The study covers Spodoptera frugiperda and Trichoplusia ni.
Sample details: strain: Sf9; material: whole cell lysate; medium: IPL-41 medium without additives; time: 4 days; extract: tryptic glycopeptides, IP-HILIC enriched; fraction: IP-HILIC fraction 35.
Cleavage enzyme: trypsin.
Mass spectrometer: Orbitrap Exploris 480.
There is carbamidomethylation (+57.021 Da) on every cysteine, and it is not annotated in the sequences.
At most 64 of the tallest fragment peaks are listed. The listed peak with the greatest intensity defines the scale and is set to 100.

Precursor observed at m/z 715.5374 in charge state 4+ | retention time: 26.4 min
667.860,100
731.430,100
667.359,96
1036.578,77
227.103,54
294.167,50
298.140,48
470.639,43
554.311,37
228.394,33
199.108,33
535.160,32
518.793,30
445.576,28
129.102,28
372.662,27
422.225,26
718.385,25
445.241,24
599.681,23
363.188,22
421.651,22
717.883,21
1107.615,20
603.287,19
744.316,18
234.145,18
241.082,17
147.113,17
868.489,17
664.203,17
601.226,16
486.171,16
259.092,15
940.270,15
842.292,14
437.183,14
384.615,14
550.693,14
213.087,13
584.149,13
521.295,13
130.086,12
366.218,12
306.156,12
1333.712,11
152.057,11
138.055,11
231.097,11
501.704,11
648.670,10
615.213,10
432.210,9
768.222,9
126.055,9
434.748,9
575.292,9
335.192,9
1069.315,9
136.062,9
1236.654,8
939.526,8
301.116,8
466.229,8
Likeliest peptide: RHS(+79.97)S(+79.97)AS(+79.97)GDEEETPEAPAHPLVSTSK [0.99]
Mods: phosphorylation on S3, phosphorylation on S4 and phosphorylation on S6
Calculated mass: 2858.1198 Da
Precursor mass error: +0.2 ppm
Measured neutral mass: 2858.120 Da
Order taken from the database: R1-H2, S3-E9, P19-L20
Peak annotations: y1-H2O 129.102, y1-NH3 130.086, y1 147.113, internal TP 199.108, internal ET-H2O 213.087, internal PE 227.103, internal ET 231.097, y2 234.145, internal EE-H2O 241.082, internal EE 259.092, b2 294.167, internal PEA 298.140, b5-H3PO4++ 301.116, internal PAH 306.156, y3 335.192, b3-H3PO4 363.188, y7++ 366.218, b6-H3PO4++ 384.615, y4 422.225, y8++ 434.748, y13+++ 445.241, y13+++ 13C 445.576, internal PEAPA 466.229, b8-H3PO4++ 470.639, y10++ 518.793, y5 521.295, b9-H3PO4++ 535.160, y11++ 554.311, b9++ 584.149, b10-H3PO4++ 599.681, b5-H3PO4 601.226, internal PEAPAH 603.287, b10++ 648.670, b11-H3PO4++ 664.203, y13++ 667.359, y13++ 13C 667.860, y14++ 717.883, y14++ 13C 718.385, y7 731.430, b6-H3PO4 768.222, y8 868.489, y9 939.526, b8-H3PO4 940.270, y10 1036.578, b9-H3PO4 1069.315, y11 1107.615, y12 1236.654, y13 1333.712